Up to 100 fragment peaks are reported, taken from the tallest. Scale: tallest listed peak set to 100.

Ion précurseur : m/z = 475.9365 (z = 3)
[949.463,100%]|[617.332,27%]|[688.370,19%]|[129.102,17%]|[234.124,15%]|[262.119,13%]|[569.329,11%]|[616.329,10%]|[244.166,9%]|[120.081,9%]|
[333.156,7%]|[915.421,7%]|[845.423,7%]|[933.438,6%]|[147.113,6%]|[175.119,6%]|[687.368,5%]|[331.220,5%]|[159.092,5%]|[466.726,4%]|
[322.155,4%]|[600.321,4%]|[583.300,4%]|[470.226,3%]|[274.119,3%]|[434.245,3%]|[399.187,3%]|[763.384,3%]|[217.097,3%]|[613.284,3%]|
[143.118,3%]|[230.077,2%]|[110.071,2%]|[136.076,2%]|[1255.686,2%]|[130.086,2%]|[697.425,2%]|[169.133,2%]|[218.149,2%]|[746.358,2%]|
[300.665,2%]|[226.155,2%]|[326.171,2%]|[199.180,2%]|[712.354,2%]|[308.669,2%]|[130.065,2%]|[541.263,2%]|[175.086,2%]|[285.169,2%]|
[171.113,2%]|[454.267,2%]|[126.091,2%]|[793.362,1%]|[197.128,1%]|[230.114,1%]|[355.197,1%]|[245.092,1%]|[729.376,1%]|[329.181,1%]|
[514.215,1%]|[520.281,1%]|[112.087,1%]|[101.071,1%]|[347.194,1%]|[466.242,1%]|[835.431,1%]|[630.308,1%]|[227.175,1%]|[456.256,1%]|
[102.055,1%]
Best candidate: (ac)-KDGSTVVKPVEPK [0.40]
Peak labels:
129.10 → y1-H2O
569.33 → y5
244.17 → y2
147.11 → y1
613.28 → b6-NH3
143.12 → a1
1255.69 → y12
130.09 → y1-NH3
697.43 → y6
226.16 → y2-H2O
712.35 → b7-NH3
285.17 → y5++
171.11 → b1
454.27 → y4-H2O
355.20 → y3-H2O
729.38 → b7
514.22 → b5-NH3
630.31 → b6
102.06 → imm(E)

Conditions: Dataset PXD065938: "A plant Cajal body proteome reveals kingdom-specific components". Species: Nicotiana benthamiana. Conditions of this sample: material: leaf nuclear fractions and isolated Cajal bodies; extract: fluorescence-activated sorted nuclei and particles, crosslink reversed; method: label-free, Orbitrap Exploris 480, top20 HCD; pooled peak list. Protein digestion was performed with trypsin. The software merged each recognised isotope cluster into one peak at charge 1.